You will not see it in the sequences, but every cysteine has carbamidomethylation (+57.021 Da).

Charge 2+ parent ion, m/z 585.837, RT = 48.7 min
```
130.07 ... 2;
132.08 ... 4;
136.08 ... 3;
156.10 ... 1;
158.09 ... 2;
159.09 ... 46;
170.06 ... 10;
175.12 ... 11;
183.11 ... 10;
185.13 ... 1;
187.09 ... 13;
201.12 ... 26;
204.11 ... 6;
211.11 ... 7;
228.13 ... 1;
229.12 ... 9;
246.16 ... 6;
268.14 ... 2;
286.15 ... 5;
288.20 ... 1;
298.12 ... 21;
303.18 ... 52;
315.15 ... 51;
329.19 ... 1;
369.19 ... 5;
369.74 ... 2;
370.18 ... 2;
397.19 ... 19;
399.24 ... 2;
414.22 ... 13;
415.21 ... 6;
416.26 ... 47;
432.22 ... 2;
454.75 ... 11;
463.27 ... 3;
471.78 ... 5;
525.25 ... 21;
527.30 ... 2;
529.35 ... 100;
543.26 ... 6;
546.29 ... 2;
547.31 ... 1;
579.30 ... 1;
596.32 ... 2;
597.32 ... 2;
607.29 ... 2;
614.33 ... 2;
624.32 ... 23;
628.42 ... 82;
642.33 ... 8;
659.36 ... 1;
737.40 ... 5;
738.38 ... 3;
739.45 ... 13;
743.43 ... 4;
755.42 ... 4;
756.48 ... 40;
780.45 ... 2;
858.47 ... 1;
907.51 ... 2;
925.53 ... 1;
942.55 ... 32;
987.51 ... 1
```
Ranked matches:
* EVWQVIIGAR [very strong]
Calculated monoisotopic mass: 1169.6557 Da
Cleavages seen: 8 of 9
Taxon: Homo sapiens
Precursor neutral mass: 1169.659 Da
Stretches of unproven order: E1-V2
Fragment ions:
529.35: y5
628.42: y6
303.18: y3
315.15: int WQ
416.26: y4
159.09: imm. W
756.48: y7
942.55: y8
201.12: a2
624.32: b5-H2O
525.25: b4-H2O
397.19: b3-H2O
414.22: int VWQ
739.45: y7-NH3
175.12: y1
229.12: b2
642.33: b5
211.11: b2-H2O
543.26: b4
246.16: y2
737.40: b6-H2O
471.78: y8++
286.15: y3-NH3
755.42: b6
738.38: b6-NH3
463.27: y8-NH3++
399.24: y4-NH3
158.09: y1-NH3
907.51: b8-H2O
614.33: a5
527.30: int WQVI
228.13: int QV

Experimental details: The sample was sourced from Homo sapiens. Fragment ions were generated by HCD.